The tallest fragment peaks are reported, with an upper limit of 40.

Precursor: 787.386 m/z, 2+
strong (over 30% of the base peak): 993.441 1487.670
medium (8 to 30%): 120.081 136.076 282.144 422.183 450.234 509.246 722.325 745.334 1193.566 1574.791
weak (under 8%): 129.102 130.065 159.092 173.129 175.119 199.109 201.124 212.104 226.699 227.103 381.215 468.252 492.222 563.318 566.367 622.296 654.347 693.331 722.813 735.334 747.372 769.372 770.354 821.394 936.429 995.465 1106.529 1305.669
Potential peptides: unassigned
Observed mass: 1572.757 Da

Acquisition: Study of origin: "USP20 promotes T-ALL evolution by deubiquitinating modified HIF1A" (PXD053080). organism=Homo sapiens. Conditions of this sample: material: cell lysate immunoprecipitate; genotype: USP20-Flag overexpression; treatment: anti-Flag (USP20-Flag) pull-down. The digestion used trypsin. For these measurements the instrument was Orbitrap Exploris 480. Where isotope peaks gave a fragment's charge, it was converted to its singly charged m/z.